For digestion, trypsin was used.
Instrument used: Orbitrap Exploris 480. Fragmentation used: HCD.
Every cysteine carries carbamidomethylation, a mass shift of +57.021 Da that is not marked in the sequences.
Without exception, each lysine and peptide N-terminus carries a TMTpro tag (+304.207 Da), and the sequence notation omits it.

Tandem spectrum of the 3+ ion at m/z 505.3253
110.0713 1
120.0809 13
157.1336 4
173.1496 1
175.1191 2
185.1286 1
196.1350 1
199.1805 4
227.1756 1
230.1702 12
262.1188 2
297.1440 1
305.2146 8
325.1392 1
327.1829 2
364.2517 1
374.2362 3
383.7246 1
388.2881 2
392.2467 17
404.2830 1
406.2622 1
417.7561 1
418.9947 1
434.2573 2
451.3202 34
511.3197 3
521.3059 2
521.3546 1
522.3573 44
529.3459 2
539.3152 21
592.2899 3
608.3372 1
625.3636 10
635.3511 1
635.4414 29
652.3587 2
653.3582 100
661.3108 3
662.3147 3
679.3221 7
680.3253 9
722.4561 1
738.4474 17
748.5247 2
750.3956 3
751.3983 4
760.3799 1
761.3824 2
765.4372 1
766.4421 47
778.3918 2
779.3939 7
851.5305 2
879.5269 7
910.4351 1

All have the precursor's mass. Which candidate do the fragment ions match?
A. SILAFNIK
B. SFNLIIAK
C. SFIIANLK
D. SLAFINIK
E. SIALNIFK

(B)

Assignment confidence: very high, 99%
Ion assignments: 653.3582: b3, 766.4421: b4, 522.3573: y2, 451.3202: y1, 635.4414: y3, 539.3152: b2, 392.2467: b1, 738.4474: a4, 120.0809: F immonium, 625.3636: a3, 305.2146: whole tag, 879.5269: b5, 199.1805: int. LI-CO, 157.1336: int. IA-CO, 511.3197: a2, 262.1188: int. FN, 521.3059: b2-H2O, 851.5305: a5, 748.5247: y4, 185.1286: int. IA, 227.1756: int. LI, 635.3511: b3-H2O, 364.2517: a1